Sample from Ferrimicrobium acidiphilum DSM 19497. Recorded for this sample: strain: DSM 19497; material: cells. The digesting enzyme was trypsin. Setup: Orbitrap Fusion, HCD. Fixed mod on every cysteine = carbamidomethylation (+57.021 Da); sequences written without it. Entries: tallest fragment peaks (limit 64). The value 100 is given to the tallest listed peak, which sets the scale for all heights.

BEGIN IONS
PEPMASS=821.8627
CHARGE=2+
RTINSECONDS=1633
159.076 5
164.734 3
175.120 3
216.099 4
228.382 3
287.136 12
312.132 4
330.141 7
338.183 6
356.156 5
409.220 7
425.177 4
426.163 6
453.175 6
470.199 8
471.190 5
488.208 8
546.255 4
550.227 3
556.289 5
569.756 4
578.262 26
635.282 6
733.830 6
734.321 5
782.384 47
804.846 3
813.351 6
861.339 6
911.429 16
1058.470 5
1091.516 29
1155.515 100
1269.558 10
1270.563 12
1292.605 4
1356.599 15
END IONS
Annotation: 175.12: y1 +R, 338.18: y2 +Y, 409.22: y3 +A, 556.29: y4 +F, 782.38: y6 +PE, 911.43: y7 +E, 1058.47: y8 +M(ox), 1155.52: y9 +P, 578.26: y9(2+), 1269.56: y10 +N, 635.28: y10(2+), 1356.60: y11 +S, 159.08: b2 +SA, 287.14: b3 +Q, 488.21: b5 +SN, 861.34: b8 +PM(ox)E, 1091.52: y9-CH4SO, 733.83: y12-H2O(2+), 734.32: y12-NH3(2+), 356.16: b4-H2O, 470.20: b5-H2O, 471.19: b5-NH3, 813.35: precursor-NH3(2+), 216.10: int. QS, 312.13: int. QSN-H2O, 330.14: int. QSN, 1270.56: y10 iso1
Candidate sequences:
* SAQSNPM(ox)EPEFAYR (98%)
Molecular formula: C70H103N19O25S
Precursor mass error: +0.9 ppm
Bonds covered: 11 of 13
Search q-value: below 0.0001
Organism: Ferrimicrobium acidiphilum
Precursor neutral mass: 1641.711 Da
Peptide ends: one end was not made by the enzyme
Order taken from the database: S1-A2, P9-E10